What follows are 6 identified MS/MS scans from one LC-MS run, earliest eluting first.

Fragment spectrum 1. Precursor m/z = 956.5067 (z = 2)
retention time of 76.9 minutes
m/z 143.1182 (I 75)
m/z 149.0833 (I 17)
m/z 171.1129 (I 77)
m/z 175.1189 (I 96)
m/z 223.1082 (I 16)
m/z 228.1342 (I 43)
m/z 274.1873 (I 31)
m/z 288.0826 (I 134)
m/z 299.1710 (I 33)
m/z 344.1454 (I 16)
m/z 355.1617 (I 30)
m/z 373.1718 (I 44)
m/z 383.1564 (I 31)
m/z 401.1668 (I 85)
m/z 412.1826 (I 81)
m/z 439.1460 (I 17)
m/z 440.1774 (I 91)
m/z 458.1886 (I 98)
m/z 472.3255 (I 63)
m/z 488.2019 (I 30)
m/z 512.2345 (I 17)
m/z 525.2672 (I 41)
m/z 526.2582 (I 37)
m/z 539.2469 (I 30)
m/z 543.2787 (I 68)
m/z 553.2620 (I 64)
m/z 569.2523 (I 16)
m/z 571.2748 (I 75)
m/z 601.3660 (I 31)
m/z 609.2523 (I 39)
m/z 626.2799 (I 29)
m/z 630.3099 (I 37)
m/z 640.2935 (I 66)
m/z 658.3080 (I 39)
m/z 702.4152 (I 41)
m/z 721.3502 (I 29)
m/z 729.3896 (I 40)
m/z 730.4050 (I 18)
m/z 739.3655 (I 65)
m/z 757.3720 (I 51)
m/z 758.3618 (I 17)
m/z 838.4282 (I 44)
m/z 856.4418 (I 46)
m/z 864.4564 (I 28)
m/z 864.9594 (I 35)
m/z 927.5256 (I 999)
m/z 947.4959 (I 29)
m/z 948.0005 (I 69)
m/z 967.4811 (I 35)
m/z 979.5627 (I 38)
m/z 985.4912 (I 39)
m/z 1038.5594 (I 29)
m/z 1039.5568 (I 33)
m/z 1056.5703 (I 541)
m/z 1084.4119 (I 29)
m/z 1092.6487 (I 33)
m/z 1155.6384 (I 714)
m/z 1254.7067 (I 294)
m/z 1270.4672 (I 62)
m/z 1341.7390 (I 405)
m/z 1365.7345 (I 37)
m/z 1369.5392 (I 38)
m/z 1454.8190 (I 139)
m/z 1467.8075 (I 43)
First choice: GLGN(+0.98)DLSVVEPQTEALIR
Conf.: 98%
Not ruled out: none
Chemical formula: C82H138N22O30; Monoisotopic mass: 1910.9949 Da; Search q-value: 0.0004; Order not fixed by the main ion series: G1-L2, N4-D5, P11-Q12, A15-I17
Peak labels: a2 (143.1182) | b2 (171.1129) | y1 (175.1189) | b3 (228.1342) | internal GN(+0.98)D (288.0826) | internal N(+0.98)DL (344.1454) | internal EPQ (355.1617) | internal LGN(+0.98)D (401.1668) | b5-H2O (440.1774) | b5 (458.1886) | y4 (472.3255) | a6 (543.2787) | b6-H2O (553.2620) | b6 (571.2748) | y5 (601.3660) | a7 (630.3099) | b7-H2O (640.2935) | b7 (658.3080) | y6 (702.4152) | b8-H2O (739.3655) | b8 (757.3720) | b9-H2O (838.4282) | b9 (856.4418) | y8 (927.5256) | precursor-H2O++ (947.4959) | precursor-NH3++ (948.0005) | b10-H2O (967.4811) | b10 (985.4912) | y9-H2O (1038.5594) | y9-H2O isotope (1039.5568) | y9 (1056.5703) | y10 (1155.6384) | y11 (1254.7067) | y12 (1341.7390) | y13 (1454.8190)

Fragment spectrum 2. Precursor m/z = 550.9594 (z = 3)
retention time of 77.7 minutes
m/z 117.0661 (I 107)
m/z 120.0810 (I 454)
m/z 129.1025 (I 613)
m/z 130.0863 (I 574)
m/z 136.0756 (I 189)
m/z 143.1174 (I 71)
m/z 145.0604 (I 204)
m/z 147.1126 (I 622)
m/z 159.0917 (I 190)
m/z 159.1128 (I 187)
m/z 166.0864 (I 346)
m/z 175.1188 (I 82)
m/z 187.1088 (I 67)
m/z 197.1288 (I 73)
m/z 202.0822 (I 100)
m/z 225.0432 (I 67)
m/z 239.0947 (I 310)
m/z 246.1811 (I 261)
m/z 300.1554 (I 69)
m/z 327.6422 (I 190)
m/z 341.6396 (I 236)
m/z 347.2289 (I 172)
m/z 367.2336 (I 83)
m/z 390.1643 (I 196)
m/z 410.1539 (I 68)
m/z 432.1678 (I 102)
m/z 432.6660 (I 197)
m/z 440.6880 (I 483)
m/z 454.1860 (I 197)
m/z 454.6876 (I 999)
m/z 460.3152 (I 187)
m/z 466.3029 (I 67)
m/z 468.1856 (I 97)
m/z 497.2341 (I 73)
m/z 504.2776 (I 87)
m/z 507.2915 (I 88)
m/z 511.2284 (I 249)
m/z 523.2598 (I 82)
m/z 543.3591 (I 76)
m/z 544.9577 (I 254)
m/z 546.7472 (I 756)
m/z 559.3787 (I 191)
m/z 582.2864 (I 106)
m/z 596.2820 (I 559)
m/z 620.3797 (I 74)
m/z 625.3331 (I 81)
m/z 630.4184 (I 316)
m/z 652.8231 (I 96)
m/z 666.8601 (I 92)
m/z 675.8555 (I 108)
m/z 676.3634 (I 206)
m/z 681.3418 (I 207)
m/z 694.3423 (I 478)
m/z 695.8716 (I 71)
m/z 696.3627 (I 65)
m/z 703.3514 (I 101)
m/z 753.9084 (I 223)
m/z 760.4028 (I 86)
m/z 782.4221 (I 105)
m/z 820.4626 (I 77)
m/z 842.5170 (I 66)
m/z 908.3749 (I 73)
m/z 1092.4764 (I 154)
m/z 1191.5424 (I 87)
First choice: SGGVTIEPEIAVITVK with a calcium ion in place of two protons (+37.947 Da) (unlocalised)
Conf.: 90%
Not ruled out: none
Peak labels: a2 (117.0661) | y1-H2O (129.1025) | y1-NH3 (130.0863) | b2 (145.0604) | y1 (147.1126) | b3 (202.0822) | y2 (246.1811) | y3 (347.2289) | y4 (460.3152) | precursor-H2O+++ (544.9577) | y5 (559.3787) | y11++ (625.3331) | y6 (630.4184) | y12-H2O++ (666.8601) | y12++ (675.8555) | y14++ (753.9084) | y15++ (782.4221) | b9 (908.3749) | b11 (1092.4764) | b12 (1191.5424)

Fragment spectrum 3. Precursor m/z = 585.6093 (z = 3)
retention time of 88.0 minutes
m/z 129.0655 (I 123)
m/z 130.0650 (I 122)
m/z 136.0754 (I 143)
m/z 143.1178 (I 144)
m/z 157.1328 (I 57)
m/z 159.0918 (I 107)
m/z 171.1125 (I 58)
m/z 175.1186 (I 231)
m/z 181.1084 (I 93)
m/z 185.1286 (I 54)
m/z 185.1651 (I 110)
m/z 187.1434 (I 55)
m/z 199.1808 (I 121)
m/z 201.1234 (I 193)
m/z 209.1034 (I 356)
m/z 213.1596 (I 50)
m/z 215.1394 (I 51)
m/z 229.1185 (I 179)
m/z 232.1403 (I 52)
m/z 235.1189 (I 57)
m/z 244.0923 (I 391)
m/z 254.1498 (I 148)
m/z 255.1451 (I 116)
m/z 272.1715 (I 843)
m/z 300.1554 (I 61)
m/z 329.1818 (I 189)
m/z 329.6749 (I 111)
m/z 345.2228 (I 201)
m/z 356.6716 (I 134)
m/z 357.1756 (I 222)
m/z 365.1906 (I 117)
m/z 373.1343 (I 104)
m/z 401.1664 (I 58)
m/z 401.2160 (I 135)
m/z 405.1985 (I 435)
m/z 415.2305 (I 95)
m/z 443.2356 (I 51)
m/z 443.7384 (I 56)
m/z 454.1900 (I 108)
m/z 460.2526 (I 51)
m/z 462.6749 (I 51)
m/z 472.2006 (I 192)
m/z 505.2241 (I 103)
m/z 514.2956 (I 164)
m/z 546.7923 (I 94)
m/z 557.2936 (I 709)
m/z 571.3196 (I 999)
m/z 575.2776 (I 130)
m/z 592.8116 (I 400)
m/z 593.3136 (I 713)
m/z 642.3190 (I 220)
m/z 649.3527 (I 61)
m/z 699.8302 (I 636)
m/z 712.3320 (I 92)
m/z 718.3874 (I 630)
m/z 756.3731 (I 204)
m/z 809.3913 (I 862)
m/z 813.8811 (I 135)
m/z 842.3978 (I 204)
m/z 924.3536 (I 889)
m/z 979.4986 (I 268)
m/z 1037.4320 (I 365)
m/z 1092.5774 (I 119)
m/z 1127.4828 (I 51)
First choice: AGDIDLSDDIFGLEPR, carrying a sodium ion in place of a proton (+21.982 Da) at an undetermined site
Conf.: 90%
Not ruled out: none
Peak labels: b2 (129.0655) | internal GL-CO (143.1178) | internal GL (171.1125) | y1 (175.1186) | internal LS (201.1234) | internal DI (229.1185) | b3 (244.0923) | y2-NH3 (255.1451) | y2 (272.1715) | internal GLE (300.1554) | a4 (329.1818) | b4 (357.1756) | internal GDID (401.1664) | y3 (401.2160) | b5-H2O (454.1900) | b5 (472.2006) | y4 (514.2956) | y5 (571.3196) | y11++ (642.3190) | y12++ (699.8302) | y6 (718.3874) | y13++ (756.3731) | y14++ (813.8811) | y15++ (842.3978) | b9 (924.3536) | b10 (1037.4320)

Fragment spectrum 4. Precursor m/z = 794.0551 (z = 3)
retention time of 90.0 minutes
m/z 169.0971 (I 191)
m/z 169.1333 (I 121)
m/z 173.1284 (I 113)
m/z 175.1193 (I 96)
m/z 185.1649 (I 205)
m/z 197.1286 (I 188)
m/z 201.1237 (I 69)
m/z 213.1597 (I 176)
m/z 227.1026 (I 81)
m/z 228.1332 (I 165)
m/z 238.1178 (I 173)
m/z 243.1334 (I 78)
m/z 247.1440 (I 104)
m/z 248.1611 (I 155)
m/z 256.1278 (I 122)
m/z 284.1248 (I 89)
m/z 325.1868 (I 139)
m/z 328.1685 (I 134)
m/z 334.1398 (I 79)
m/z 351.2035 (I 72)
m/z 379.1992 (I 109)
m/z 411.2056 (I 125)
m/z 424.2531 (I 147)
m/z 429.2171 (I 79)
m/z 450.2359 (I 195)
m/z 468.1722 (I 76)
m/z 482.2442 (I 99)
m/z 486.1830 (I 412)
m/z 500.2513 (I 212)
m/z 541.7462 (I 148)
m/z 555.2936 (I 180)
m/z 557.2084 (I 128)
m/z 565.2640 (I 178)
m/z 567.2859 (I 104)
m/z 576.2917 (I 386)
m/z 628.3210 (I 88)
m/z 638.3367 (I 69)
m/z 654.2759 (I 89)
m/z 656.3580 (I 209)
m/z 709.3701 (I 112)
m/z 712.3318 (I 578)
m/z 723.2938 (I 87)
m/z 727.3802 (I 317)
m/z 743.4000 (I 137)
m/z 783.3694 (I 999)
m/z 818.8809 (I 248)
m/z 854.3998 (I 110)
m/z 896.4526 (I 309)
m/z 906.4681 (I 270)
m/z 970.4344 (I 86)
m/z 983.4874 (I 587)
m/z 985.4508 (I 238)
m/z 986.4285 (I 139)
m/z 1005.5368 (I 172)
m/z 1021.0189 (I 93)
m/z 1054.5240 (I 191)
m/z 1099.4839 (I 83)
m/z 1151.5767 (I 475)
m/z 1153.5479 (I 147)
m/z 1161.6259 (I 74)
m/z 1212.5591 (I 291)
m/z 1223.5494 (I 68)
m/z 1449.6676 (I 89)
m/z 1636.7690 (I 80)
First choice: AGVPVMTAP(+15.99)EGSDPASLAFDAMTK with an M+1 precursor
Conf.: 85%
Not ruled out: none
Chemical formula: C102H163N25O36S2; Monoisotopic mass: 2378.1134 Da; Order not fixed by the main ion series: A1-V3, T7-A8, P9-D13, T23-K24
Peak labels: internal PA (169.0971) | internal VP-CO (169.1333) | internal SL-CO (173.1284) | internal VP (197.1286) | internal SL (201.1237) | b3 (228.1332) | internal PAS-H2O (238.1178) | y2 (248.1611) | internal PAS (256.1278) | internal DPA (284.1248) | b4 (325.1868) | internal PVM (328.1685) | internal AFD (334.1398) | y3 (379.1992) | b5 (424.2531) | internal PVMT (429.2171) | y4 (450.2359) | internal PVMTA (500.2513) | b6 (555.2936) | y5 (565.2640) | y11-H2O++ (567.2859) | y11++ (576.2917) | b7-H2O (638.3367) | b8-H2O (709.3701) | y6 (712.3318) | b8 (727.3802) | y7 (783.3694) | y8 (896.4526) | y9 (983.4874) | y10 (1054.5240) | y11 (1151.5767)

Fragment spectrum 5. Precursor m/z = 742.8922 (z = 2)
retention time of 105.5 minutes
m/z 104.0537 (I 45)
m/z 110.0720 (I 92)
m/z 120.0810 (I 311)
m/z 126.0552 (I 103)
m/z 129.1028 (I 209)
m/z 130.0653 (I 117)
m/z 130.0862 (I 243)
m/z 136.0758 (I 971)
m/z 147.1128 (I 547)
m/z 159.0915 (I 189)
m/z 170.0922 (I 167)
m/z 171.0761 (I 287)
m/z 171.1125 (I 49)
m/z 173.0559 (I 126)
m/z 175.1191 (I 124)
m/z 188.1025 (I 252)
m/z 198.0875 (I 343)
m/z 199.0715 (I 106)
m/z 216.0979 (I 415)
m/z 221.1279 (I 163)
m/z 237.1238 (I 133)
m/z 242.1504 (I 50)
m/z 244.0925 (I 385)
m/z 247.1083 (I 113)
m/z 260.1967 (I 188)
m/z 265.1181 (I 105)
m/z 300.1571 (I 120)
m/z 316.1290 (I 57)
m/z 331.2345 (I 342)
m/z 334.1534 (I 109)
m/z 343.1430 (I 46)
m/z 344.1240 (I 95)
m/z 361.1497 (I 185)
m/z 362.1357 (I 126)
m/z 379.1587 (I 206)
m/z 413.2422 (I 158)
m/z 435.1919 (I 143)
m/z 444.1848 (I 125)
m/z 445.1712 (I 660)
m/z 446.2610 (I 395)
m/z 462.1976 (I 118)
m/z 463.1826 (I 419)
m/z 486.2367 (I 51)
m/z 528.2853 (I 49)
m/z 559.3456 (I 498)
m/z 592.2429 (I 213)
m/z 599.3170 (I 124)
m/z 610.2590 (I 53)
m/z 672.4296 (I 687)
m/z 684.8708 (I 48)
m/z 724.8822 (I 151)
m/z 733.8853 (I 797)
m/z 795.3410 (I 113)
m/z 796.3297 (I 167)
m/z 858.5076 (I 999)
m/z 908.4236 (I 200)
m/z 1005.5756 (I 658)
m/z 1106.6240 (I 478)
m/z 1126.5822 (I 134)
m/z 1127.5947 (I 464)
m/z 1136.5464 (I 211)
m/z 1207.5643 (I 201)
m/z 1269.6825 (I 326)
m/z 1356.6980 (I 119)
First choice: QSYTFWLLDAIK
Conf.: 99%
Not ruled out: none
Chemical formula: C72H105N15O19; Monoisotopic mass: 1483.7711 Da; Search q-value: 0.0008; Order not fixed by the main ion series: Q1-S2
Peak labels: imm. F (120.0810) | y1-H2O (129.1028) | y1-NH3 (130.0862) | imm. Y (136.0758) | y1 (147.1128) | imm. W (159.0915) | a2 (188.1025) | b2-H2O (198.0875) | b2-NH3 (199.0715) | b2 (216.0979) | internal YT-CO (237.1238) | internal YT-H2O (247.1083) | y2 (260.1967) | internal YT (265.1181) | internal LDA (300.1571) | y3 (331.2345) | internal FW (334.1534) | b3-H2O (361.1497) | b3-NH3 (362.1357) | b3 (379.1587) | internal LLDA (413.2422) | y4 (446.2610) | b4-H2O (462.1976) | b4-NH3 (463.1826) | internal WLLD (528.2853) | y5 (559.3456) | y6 (672.4296) | precursor-H2O++ (733.8853) | b6-H2O (795.3410) | b6-NH3 (796.3297) | y7 (858.5076) | b7-H2O (908.4236) | y8 (1005.5756) | y9 (1106.6240) | b9-H2O (1136.5464) | y10 (1269.6825)

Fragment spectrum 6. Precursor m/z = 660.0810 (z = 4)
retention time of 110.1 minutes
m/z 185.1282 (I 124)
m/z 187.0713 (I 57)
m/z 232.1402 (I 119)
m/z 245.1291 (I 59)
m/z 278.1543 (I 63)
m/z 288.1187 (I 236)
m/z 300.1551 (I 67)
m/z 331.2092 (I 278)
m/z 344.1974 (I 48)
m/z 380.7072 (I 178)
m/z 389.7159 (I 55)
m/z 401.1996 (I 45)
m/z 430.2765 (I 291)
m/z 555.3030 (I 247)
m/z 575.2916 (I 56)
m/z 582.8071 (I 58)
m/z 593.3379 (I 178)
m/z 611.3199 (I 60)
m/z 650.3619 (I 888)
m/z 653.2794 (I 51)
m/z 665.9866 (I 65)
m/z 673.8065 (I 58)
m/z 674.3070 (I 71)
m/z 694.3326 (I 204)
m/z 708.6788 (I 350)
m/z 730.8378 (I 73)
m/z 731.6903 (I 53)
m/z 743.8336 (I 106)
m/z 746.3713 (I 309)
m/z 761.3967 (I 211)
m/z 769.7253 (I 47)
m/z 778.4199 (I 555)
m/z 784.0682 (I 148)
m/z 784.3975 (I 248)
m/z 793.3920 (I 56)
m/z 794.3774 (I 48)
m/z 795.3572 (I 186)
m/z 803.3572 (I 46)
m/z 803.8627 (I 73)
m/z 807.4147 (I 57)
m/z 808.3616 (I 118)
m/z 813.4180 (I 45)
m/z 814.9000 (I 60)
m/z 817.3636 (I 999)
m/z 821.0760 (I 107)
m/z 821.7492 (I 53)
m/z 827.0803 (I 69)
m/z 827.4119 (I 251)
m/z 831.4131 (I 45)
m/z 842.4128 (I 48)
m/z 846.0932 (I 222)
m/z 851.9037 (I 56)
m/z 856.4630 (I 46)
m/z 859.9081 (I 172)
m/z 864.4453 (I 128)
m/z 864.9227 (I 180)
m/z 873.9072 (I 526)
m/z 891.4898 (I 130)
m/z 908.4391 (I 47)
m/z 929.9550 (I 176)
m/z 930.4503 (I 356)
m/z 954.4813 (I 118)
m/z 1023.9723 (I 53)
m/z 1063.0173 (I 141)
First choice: TGELLGAHMVGAEVTELIQGYVVGR plus a calcium ion in place of two protons (+37.947 Da), site not determined
Conf.: 90%
Not ruled out: none
Peak labels: internal GE (187.0713) | y2 (232.1402) | b3 (288.1187) | internal GEL (300.1551) | y3 (331.2092) | y7++ (389.7159) | b4 (401.1996) | y4 (430.2765) | y5 (593.3379) | y6 (650.3619) | y18+++ (665.9866) | y20+++ (708.6788) | b15-H2O++ (743.8336) | y21+++ (746.3713) | b8-H2O (761.3967) | y7 (778.4199) | y22+++ (784.0682) | y22+++ isotope (784.3975) | b16-H2O++ (808.3616) | y15++ (814.9000) | b16++ (817.3636) | y23+++ (827.0803) | y24+++ (846.0932) | y16++ (864.4453) | b17++ (873.9072) | y17++ (929.9550) | b18++ (930.4503)

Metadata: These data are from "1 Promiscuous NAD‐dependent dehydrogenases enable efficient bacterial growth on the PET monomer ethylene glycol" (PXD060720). This one is from Paracoccus denitrificans SD1. The sample: material: cells. The protease here was trypsin. Spectra were acquired by HCD fragmentation; the instrument was Orbitrap Exploris 480.